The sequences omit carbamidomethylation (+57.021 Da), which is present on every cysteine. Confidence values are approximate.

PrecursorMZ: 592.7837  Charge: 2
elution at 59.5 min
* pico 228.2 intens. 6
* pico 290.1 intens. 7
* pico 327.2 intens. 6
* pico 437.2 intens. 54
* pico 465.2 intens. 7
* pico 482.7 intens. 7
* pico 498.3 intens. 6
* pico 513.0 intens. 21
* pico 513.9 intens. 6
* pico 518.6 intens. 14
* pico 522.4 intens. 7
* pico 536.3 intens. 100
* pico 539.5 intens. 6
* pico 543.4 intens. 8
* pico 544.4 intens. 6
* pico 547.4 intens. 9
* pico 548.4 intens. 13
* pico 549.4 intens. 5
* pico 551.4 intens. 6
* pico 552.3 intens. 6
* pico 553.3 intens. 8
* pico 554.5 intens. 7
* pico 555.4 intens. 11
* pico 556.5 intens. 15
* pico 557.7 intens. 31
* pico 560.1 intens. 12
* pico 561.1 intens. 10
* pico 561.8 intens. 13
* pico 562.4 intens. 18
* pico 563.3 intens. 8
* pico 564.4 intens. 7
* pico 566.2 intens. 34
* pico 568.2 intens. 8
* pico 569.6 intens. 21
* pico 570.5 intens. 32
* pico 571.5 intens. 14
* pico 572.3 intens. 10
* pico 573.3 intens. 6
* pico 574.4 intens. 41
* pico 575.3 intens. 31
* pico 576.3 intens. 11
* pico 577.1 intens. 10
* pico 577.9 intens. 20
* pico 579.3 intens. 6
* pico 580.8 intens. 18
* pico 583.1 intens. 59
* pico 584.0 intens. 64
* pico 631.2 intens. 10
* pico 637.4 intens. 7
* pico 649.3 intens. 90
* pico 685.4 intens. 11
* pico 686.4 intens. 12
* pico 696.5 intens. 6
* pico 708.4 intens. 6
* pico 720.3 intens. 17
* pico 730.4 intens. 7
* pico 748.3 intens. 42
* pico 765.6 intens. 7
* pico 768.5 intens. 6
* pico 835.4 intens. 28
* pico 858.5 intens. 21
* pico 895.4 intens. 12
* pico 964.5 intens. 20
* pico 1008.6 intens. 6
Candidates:
1) GYEDAIVFDR [99%]
Formula: C53H77N13O18
Theoretical neutral mass: 1183.5510 Da
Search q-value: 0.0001
Protein match: Pleckstrin homology domain containing A7 (Plekha7, A0A8I6A1V7)
Location: 279-288
Species: Rattus norvegicus
Neutral mass: 1183.553 Da
Assigned peaks:
mz,ion
290.1,y2
437.2,y3
465.2,b4
482.7,y8²⁺
536.3,y4
555.4,y9-H2O²⁺
584.0,precursor-H2O²⁺
631.2,b6-H2O
649.3,y5
720.3,y6
730.4,b7-H2O
748.3,b7
835.4,y7
895.4,b8
964.5,y8

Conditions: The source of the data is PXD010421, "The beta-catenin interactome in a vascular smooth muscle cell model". This one is from Rattus norvegicus. Cleaved with trypsin. Instrument used: LTQ Orbitrap Elite. Fragmentation used: CID. Fragment tolerance: 0.5 m/z.